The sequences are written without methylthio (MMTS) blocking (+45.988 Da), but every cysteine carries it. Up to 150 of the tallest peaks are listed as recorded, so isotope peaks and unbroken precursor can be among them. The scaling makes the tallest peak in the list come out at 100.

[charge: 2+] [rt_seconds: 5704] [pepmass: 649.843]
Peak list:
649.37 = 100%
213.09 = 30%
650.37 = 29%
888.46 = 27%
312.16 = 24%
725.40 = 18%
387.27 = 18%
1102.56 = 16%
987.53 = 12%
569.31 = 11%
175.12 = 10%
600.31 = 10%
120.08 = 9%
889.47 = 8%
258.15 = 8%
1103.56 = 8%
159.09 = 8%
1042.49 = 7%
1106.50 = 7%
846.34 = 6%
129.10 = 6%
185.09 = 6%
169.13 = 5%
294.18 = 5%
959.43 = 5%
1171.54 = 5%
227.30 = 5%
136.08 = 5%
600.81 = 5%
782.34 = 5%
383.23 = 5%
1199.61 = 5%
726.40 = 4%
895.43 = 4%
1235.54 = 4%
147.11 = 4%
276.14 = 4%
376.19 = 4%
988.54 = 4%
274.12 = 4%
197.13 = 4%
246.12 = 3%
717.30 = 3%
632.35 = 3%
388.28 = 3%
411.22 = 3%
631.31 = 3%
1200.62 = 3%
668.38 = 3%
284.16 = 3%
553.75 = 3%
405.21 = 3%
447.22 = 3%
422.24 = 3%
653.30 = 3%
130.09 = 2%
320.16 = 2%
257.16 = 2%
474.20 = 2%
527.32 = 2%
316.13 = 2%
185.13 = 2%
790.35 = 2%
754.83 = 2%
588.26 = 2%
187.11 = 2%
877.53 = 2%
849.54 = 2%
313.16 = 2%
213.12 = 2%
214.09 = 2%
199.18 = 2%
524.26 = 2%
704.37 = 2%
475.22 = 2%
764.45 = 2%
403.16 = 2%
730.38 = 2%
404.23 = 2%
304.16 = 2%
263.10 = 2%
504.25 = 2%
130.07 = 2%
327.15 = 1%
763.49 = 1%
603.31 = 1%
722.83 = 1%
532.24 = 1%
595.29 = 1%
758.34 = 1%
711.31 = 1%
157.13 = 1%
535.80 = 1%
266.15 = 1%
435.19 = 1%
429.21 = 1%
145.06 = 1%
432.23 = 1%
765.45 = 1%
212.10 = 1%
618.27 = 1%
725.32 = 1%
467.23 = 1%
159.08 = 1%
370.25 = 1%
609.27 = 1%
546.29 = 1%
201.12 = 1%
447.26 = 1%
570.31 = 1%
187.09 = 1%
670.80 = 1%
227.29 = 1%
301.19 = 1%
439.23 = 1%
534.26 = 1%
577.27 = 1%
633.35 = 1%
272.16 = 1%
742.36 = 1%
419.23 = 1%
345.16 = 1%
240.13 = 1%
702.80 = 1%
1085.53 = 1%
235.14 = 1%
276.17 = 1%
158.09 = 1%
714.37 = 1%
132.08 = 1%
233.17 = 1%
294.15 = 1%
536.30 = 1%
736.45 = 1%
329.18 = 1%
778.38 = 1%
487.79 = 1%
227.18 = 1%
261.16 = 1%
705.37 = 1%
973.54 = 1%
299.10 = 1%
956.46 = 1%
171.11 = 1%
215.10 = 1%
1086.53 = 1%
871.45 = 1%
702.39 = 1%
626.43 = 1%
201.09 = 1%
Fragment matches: y1 147.11, y2 294.18, y3 422.24, y4 569.31, y5 668.38, y6 725.40, y7 888.46, y8 987.53, y9 1102.56, y10 1199.61, y10 2+ 600.31, b2 197.13, b3 312.16, b4 411.22, b6 631.31, b7 730.38, y1-H2O 129.10, y1-NH3 130.09, y2-H2O 276.17, y3-H2O 404.23, y3-NH3 405.21, y9-NH3 1085.53, b3-H2O 294.15, a2 169.13, a3 284.16, a4 383.23, a6 603.31, a7 702.39, int(PD-CO) 185.09, int(DV-CO) 187.11, int(PD) 213.09, int(DV) 215.10, int(FQ) 276.14, int(GVF) 304.16, int(VYG) 320.16, int(VYGV) 419.23, int(GVFQ) 432.23, int(DVYG) 435.19, int(YGVF) 467.23, int(PDVY) 475.22, int(PDVYG) 532.24, immonium F 120.08, immonium Y 136.08, int(PD) M+1 214.09, b3 M+1 313.16, y4 M+1 570.31, y10 2+ M+1 600.81, y6 M+1 726.40, y7 M+1 889.47, y8 M+1 988.54, y9-NH3 M+1 1086.53, y9 M+1 1103.56, y10 M+1 1200.62
What it could be:
1) VPDVYGVFQFK [99%]
Elemental formula: C64H91N13O16 | Theoretical neutral mass: 1297.6707 Da | Matched intensity: 45% | Cleavages seen: 10 of 10 | Neutral mass: 1297.671 Da | Order not shown by the fragments: none

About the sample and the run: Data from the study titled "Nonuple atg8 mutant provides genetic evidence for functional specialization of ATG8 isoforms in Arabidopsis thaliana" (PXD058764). The origin of the sample is Arabidopsis thaliana. The protease used was trypsin. MS instrument: Orbitrap Exploris 480 | fragmentation: HCD.